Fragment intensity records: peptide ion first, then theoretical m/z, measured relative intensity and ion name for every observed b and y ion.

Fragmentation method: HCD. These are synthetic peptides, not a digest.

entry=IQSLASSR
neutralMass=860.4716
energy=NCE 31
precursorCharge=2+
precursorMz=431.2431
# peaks
	[175.119, 171] "y1+"
	[242.150, 291] "b2+"
	[262.151, 87] "y2+"
	[310.672, 11] "y6++"
	[329.182, 63] "b3+"
	[349.183, 128] "y3+"
	[374.701, 49] "y7++"
	[420.220, 200] "y4+"
	[533.304, 200] "y5+"
	[620.336, 999] "y6+"
	[748.395, 268] "y7+"

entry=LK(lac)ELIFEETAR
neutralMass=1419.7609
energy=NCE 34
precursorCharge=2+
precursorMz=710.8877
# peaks
	[175.119, 100] "y1+"
	[246.156, 17] "y2+"
	[314.207, 424] "b2+"
	[347.204, 72] "y3+"
	[443.250, 492] "b3+"
	[476.246, 104] "y4+"
	[556.334, 96] "b4+"
	[605.289, 136] "y5+"
	[669.418, 9] "b5+"
	[752.357, 580] "y6+"
	[865.441, 462] "y7+"
	[978.525, 479] "y8+"
	[1107.568, 999] "y9+"
	[1307.684, 75] "y10+"

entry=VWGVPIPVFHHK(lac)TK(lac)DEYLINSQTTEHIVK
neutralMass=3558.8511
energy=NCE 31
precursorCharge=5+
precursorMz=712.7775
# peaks
	[147.113, 999] "y1+"
	[246.181, 69] "y2+"
	[286.155, 590] "b2+"
	[343.176, 359] "b3+"
	[348.189, 134] "y9+++"
	[359.265, 109] "y3+"
	[363.711, 14] "y6++"
	[386.203, 42] "y10+++"
	[442.245, 274] "b4+"
	[496.324, 99] "y4+"
	[566.819, 547] "b10++"
	[578.801, 34] "y10++"
	[625.367, 131] "y5+"
	[635.344, 764] "y11++"
	[635.348, 764] "b11++"
	[652.382, 15] "b6+"
	[691.886, 84] "y12++"
	[726.414, 118] "y6+"
	[749.434, 216] "b7+"
	[764.400, 83] "b18+++"
	[773.417, 36] "y13++"
	[827.462, 159] "y7+"
	[848.503, 87] "b8+"
	[855.770, 67] "y20+++"
	[895.452, 109] "y15++"
	[945.489, 25] "b23+++"
	[955.521, 22] "y8+"
	[970.166, 131] "y23+++"
	[995.510, 10] "y16++"
	[1007.861, 71] "y24+++"
	[1008.023, 74] "b16++"
	[1042.553, 160] "y9+"
	[1089.555, 91] "b17++"
	[1132.630, 366] "b10+"
	[1138.589, 21] "b28+++"
	[1146.092, 35] "y18++"
	[1146.097, 35] "b18++"
	[1156.596, 247] "y10+"
	[1269.680, 155] "y11+"
	[1269.689, 155] "b11+"
	[1303.176, 55] "b21++"

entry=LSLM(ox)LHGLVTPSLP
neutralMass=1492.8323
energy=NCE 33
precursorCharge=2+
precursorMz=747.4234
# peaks
	[116.071, 388] "y1+"
	[201.123, 999] "b2+"
	[229.155, 126] "y2+"
	[711.386, 116] "b6+"
	[768.407, 115] "b7+"
	[881.491, 252] "b8+"
	[980.560, 196] "b9+"
	[1081.607, 235] "b10+"

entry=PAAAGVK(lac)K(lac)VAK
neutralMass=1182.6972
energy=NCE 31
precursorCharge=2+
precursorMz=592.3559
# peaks
	[147.113, 177] "y1+"
	[169.097, 999] "b2+"
	[218.150, 228] "y2+"
	[240.134, 751] "b3+"
	[311.171, 245] "b4+"
	[317.218, 118] "y3+"
	[334.192, 5] "b7++"
	[368.193, 91] "b5+"
	[408.763, 26] "y6++"
	[434.250, 59] "b8++"
	[437.274, 16] "y7++"
	[467.261, 113] "b6+"
	[472.792, 20] "y8++"
	[483.785, 20] "b9++"
	[508.311, 11] "y9++"
	[517.334, 158] "y4+"
	[519.303, 47] "b10++"
	[667.377, 42] "b7+"
	[717.451, 276] "y5+"
	[816.519, 96] "y6+"
	[867.493, 71] "b8+"
	[873.540, 541] "y7+"
	[944.578, 419] "y8+"
	[966.562, 47] "b9+"
	[1015.615, 671] "y9+"
	[1037.599, 9] "b10+"
	[1086.652, 409] "y10+"

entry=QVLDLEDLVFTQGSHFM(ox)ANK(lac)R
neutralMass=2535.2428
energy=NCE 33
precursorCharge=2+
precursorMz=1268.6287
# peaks
	[175.119, 816] "y1+"
	[228.134, 735] "b2+"
	[341.218, 358] "b3+"
	[375.235, 253] "y2+"
	[456.245, 962] "b4+"
	[489.278, 305] "y3+"
	[560.315, 600] "y4+"
	[569.329, 173] "b5+"
	[698.372, 205] "b6+"
	[707.350, 129] "y5+"
	[756.357, 171] "y12++"
	[813.399, 679] "b7+"
	[854.419, 396] "y6+"
	[862.433, 200] "y14++"
	[926.483, 290] "b8+"
	[991.478, 322] "y7+"
	[1078.510, 189] "y8+"
	[1135.531, 676] "y9+"
	[1204.599, 460] "y20++"
	[1263.590, 434] "y10+"
	[1364.638, 801] "y11+"
	[1511.706, 999] "y12+"
	[1610.774, 565] "y13+"
	[1838.885, 146] "y15+"

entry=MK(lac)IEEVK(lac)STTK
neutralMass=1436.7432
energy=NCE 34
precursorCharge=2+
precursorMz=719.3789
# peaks
	[147.113, 209] "y1+"
	[248.160, 67] "y2+"
	[332.164, 943] "b2+"
	[349.208, 88] "y3+"
	[436.240, 280] "y4+"
	[445.248, 152] "b3+"
	[636.356, 316] "y5+"
	[703.333, 64] "b5+"
	[735.425, 162] "y6+"
	[864.467, 173] "y7+"
	[993.510, 719] "y8+"
	[1106.594, 999] "y9+"

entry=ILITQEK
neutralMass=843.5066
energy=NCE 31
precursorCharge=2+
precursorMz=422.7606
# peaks
	[147.113, 115] "y1+"
	[227.175, 458] "b2+"
	[276.155, 120] "y2+"
	[309.676, 18] "y5++"
	[340.259, 13] "b3+"
	[404.214, 171] "y3+"
	[441.307, 6] "b4+"
	[505.262, 361] "y4+"
	[569.366, 2] "b5+"
	[618.346, 999] "y5+"
	[731.430, 363] "y6+"

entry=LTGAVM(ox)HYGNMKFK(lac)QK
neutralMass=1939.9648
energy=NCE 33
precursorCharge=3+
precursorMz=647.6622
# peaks
	[147.113, 83] "y1+"
	[215.139, 36] "b2+"
	[272.160, 30] "b3+"
	[275.171, 24] "y2+"
	[343.198, 22] "b4+"
	[441.249, 34] "y6++"
	[475.287, 64] "y3+"
	[589.301, 66] "b6+"
	[833.908, 27] "b14++"
	[835.413, 999] "y13++"

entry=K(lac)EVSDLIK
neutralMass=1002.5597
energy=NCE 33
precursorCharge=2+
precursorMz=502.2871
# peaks
	[147.113, 577] "y1+"
	[260.197, 316] "y2+"
	[316.150, 200] "b5++"
	[330.166, 495] "b2+"
	[373.281, 175] "y3+"
	[429.234, 312] "b3+"
	[488.308, 101] "y4+"
	[516.266, 112] "b4+"
	[575.340, 360] "y5+"
	[631.293, 208] "b5+"
	[674.408, 999] "y6+"
	[744.377, 88] "b6+"
	[803.451, 533] "y7+"

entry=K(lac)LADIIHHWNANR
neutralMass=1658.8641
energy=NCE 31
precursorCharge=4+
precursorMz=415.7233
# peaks
	[175.119, 351] "y1+"
	[180.603, 10] "y3++"
	[193.126, 10] "b3++"
	[289.162, 84] "y2+"
	[307.181, 32] "b5++"
	[312.151, 119] "y7+++"
	[314.207, 230] "b2+"
	[334.191, 7] "b8+++"
	[349.846, 27] "y8+++"
	[360.199, 359] "y3+"
	[385.245, 192] "b3+"
	[387.541, 35] "y9+++"
	[396.217, 7] "b9+++"
	[399.194, 999] "y6++"
	[425.883, 37] "y10+++"
	[432.253, 48] "b7++"
	[449.562, 66] "y11+++"
	[467.723, 535] "y7++"
	[474.242, 388] "y4+"
	[500.271, 501] "b4+"
	[500.782, 42] "b8++"
	[524.265, 271] "y8++"
	[580.807, 135] "y9++"
	[613.356, 165] "b5+"
	[638.321, 234] "y10++"
	[660.321, 527] "y5+"
	[673.839, 199] "y11++"
	[726.440, 25] "b6+"
	[797.380, 267] "y6+"
	[863.499, 58] "b7+"
	[934.439, 27] "y7+"
	[1047.523, 10] "y8+"

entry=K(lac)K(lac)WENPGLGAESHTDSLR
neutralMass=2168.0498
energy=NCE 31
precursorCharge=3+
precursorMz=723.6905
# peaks
	[175.119, 370] "y1+"
	[201.123, 58] "b2++"
	[288.203, 74] "y2+"
	[364.688, 94] "y6++"
	[375.235, 222] "y3+"
	[401.239, 535] "b2+"
	[408.204, 100] "y7++"
	[472.725, 88] "y8++"
	[490.262, 104] "y4+"
	[492.743, 30] "b7++"
	[508.244, 29] "y9++"
	[536.755, 99] "y10++"
	[549.285, 80] "b8++"
	[577.796, 15] "b9++"
	[587.319, 282] "b3+"
	[591.310, 192] "y5+"
	[593.297, 83] "y11++"
	[670.334, 999] "y13++"
	[727.355, 302] "y14++"
	[728.369, 189] "y6+"
	[791.876, 116] "y15++"
	[815.401, 509] "y7+"
	[830.404, 253] "b5+"
	[840.405, 13] "b14++"
	[884.916, 165] "y16++"
	[941.434, 24] "b16++"
	[944.443, 163] "y8+"
	[984.479, 37] "b7+"
	[984.974, 128] "y17++"
	[1015.480, 97] "y9+"
	[1072.502, 625] "y10+"
	[1097.563, 44] "b8+"
	[1185.586, 73] "y11+"
	[1242.607, 144] "y12+"
	[1339.660, 103] "y13+"
	[1453.703, 29] "y14+"

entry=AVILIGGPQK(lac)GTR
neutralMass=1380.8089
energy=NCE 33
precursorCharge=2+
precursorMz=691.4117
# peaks
	[171.113, 169] "b2+"
	[175.119, 31] "y1+"
	[276.167, 9] "y2+"
	[284.197, 507] "b3+"
	[333.188, 42] "y3+"
	[379.711, 27] "y6++"
	[397.281, 204] "b4+"
	[408.222, 24] "y7++"
	[436.733, 19] "y8++"
	[493.275, 25] "y9++"
	[510.365, 12] "b5+"
	[533.304, 27] "y4+"
	[549.817, 5] "y10++"
	[567.386, 5] "b6+"
	[661.363, 9] "y5+"
	[758.416, 117] "y6+"
	[815.437, 255] "y7+"
	[872.458, 999] "y8+"
	[985.543, 464] "y9+"
	[1098.627, 195] "y10+"
	[1211.711, 44] "y11+"

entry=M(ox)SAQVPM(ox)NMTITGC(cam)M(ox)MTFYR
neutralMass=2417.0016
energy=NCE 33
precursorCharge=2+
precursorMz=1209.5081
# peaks
	[175.119, 278] "y1+"
	[235.075, 999] "b2+"
	[306.112, 643] "b3+"
	[338.182, 192] "y2+"
	[434.170, 756] "b4+"
	[485.251, 218] "y3+"
	[533.239, 374] "b5+"